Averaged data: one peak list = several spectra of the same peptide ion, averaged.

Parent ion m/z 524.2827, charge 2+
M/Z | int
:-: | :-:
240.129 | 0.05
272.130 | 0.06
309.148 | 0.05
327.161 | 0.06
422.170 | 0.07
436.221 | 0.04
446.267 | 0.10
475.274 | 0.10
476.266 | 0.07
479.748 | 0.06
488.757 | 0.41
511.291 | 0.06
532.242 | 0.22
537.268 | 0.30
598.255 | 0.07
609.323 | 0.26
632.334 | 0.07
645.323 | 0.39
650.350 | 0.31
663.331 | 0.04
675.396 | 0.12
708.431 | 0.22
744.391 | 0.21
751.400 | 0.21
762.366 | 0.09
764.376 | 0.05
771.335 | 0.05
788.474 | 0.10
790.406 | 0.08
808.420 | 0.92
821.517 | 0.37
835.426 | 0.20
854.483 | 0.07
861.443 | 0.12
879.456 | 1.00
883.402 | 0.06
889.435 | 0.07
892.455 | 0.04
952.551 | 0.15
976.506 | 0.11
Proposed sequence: APAGTLTFNR (secure)
Mods: none
Molecular formula: C46H74N14O14
Backbone bonds with an ion: 7 of 9
Order not fixed by the main ion series: F8-R10
Fragment annotation:
  879.456 y8
  808.420 y7
  488.757 y9++
  650.350 y5
  537.268 y4
  751.400 y6
  861.443 y8-H2O
  976.506 y9
  790.406 y7-H2O
  632.334 y5-H2O
  272.130 y2-NH3
  327.161 internal PAGT
  479.748 y9-H2O++
  240.129 b3
  436.221 y3

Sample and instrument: The sample derives from Zea mays. Spectra were acquired by CID fragmentation.